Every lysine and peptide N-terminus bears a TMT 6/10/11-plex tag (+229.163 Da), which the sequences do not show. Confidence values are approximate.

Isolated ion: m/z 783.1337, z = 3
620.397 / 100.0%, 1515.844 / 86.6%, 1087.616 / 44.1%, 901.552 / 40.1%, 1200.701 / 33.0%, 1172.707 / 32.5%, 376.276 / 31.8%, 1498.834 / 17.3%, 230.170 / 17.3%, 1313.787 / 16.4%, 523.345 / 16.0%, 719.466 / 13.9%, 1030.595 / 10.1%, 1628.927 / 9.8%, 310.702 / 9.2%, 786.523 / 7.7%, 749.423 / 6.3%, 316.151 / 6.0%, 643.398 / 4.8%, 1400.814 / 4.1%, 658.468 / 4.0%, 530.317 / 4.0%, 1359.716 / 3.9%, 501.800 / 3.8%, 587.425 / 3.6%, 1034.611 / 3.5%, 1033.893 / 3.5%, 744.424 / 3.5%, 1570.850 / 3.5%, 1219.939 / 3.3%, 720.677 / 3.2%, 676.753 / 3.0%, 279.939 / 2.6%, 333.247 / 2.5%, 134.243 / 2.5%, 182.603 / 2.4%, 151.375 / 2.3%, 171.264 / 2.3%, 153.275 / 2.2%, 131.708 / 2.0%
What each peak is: 376.28 (y1), 523.35 (y2), 620.40 (y3), 310.70 (y3^2), 719.47 (y4), 1034.61 (y7), 587.43 (b1), 658.47 (b2), 786.52 (b3), 901.55 (b4), 1030.60 (b5), 1087.62 (b6), 1200.70 (b7), 1313.79 (b8), 1400.81 (b9), 1515.84 (b10), 1628.93 (b11), 749.42 (b10-H2O^2), 1172.71 (a7), 316.15 (internal LSD), 230.17 (tag ion)
Interpretation: KAQDEGLLSDIVPFK
Certainty: confident
Chemical formula: C99[13C]12H182N21[15N]3O30
Calculated monoisotopic mass: 2346.3767 Da
Intensity explained: 87%
Bonds covered: 14 of 14
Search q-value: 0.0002
Precursor neutral mass: 2346.379 Da
Order not shown by the fragments: none

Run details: The biological material was derived from Canis lupus familiaris. Time-resolved APEX2 proximity proteomics of ZO-1 in MDCK-II cells after a calcium switch, to follow how tight junction composition changes during belt assembly. Samples are compared with the calcium-depleted state (time zero) using TMT10plex labelling. Recorded for this sample: strain: MDCK-II. The digesting enzyme was trypsin. Instrument of acquisition: Orbitrap Fusion Lumos.